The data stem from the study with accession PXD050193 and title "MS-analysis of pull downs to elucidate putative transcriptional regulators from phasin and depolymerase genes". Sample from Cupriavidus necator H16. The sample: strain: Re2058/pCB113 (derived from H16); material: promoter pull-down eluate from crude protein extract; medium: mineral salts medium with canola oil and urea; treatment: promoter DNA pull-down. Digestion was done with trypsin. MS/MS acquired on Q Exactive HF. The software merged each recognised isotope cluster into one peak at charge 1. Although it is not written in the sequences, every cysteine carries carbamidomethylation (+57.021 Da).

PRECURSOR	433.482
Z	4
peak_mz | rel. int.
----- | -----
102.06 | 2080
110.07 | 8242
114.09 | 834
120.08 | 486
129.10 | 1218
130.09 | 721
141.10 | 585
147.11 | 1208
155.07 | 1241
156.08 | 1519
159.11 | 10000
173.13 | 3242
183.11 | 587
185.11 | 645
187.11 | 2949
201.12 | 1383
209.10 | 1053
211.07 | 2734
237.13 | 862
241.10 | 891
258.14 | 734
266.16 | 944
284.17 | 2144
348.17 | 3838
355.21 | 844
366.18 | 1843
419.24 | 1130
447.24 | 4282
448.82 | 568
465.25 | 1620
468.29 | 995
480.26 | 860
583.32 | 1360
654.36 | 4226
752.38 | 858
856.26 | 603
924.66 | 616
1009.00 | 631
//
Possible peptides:
1. EVHVPETVSVADLAHK | 0.99
Elemental formula: C76H123N21O25
Calculated monoisotopic mass: 1729.8999 Da
Explained intensity: 74%
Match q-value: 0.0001
Protein match: Translation initiation factor IF-2 (infB, Q0K9B9)
Taxon: Cupriavidus necator
Residues the ladder does not order: E1-H3, P5-V10
Fragment ions: 102.06 a1; 110.07 immonium H; 129.10 y1-H2O; 130.09 y1-NH3; 147.11 y1; 159.11 int. VS-CO; 187.11 int. VS; 201.12 a2; 209.10 int. AH; 237.13 int. VH; 258.14 int. SVA; 266.16 y2-H2O; 284.17 y2; 348.17 b3-H2O; 355.21 y3; 366.18 b3; 447.24 b4-H2O; 465.25 b4; 468.29 y4; 583.32 y5; 654.36 y6